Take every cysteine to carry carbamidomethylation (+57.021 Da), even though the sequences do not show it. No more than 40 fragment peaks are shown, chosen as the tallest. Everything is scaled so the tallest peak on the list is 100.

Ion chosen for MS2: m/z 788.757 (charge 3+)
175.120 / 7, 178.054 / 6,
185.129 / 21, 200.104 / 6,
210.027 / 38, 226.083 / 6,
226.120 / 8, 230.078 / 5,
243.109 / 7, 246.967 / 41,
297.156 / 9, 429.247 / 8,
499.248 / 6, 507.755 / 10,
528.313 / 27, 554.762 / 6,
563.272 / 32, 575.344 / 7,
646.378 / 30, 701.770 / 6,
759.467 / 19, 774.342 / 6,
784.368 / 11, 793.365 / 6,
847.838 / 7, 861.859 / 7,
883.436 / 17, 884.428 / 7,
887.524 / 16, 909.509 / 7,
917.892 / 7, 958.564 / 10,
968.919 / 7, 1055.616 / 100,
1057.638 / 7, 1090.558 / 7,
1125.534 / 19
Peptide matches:
* LAPQKDWEVNQPAQLASVLEK: 0.90
Calculated monoisotopic mass: 2363.2485 Da
Cleavages seen: 7 of 20
Precursor neutral mass: 2363.249 Da
Fragment ions: 185.129 -> b2; 200.104 -> int(AQ); 226.120 -> int(PQ); 243.109 -> int(NQ); 297.156 -> int(APQ); 528.313 -> y10(2+); 575.344 -> y5; 646.378 -> y6; 759.467 -> y7; 784.368 -> int(PQKDWE); 887.524 -> y8; 958.564 -> y9; 1055.616 -> y10

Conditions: Proteolytic enzyme: trypsin. These spectra were measured on Q Exactive.